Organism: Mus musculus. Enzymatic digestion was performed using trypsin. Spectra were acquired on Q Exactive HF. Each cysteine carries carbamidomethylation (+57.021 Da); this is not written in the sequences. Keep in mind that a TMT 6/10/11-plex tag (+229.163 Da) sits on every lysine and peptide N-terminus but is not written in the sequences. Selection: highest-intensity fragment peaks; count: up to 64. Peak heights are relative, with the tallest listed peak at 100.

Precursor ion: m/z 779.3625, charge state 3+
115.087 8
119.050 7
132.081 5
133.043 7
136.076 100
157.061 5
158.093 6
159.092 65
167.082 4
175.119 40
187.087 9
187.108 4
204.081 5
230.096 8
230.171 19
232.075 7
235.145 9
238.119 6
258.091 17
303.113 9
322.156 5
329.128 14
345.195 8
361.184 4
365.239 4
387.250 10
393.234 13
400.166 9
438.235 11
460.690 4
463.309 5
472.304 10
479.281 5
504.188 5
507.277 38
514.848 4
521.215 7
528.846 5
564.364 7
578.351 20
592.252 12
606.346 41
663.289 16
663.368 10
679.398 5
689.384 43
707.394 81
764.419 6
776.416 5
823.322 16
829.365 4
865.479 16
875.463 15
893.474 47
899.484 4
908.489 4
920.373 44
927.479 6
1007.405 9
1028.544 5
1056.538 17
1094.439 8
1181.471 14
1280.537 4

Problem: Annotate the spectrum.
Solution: imm C(cam) at 133.04; imm Y at 136.08; y1-NH3+ at 158.09; imm W at 159.09; y1+ at 175.12; int. VS at 187.11; int. CA-CO at 204.08; int. PC-CO at 230.10; whole tag at 230.17; int. CA at 232.08; int. PC at 258.09; int. CAA at 303.11; int. PCA at 329.13; y3+ at 361.18; a1+ at 365.24; b1+ at 393.23; int. PCAA at 400.17; y8++ at 460.69; a2+ at 479.28; y4-NH3+ at 504.19; b2+ at 507.28; y4+ at 521.22; a3+ at 578.35; y5+ at 592.25; b3+ at 606.35; y6+ at 663.29; a4+ at 679.40; b4-H2O+ at 689.38; b4+ at 707.39; y7+ at 823.32; a5+ at 865.48; b5-H2O+ at 875.46; b5+ at 893.47; y8+ at 920.37; y9+ at 1007.41; a6+ at 1028.54; b6+ at 1056.54; y10+ at 1094.44; y11+ at 1181.47; y12+ at 1280.54

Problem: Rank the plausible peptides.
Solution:
  YNVTWYVSSSPCAACADR	0.99

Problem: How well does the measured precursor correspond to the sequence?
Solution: Error +3.9 ppm vs. calculated m/z 779.3594.

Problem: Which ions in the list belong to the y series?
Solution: y1, y3, y4, y5, y6, y7, y8, y9, y10, y11 and y12.

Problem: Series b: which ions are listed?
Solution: b1, b2, b3, b4, b5 and b6.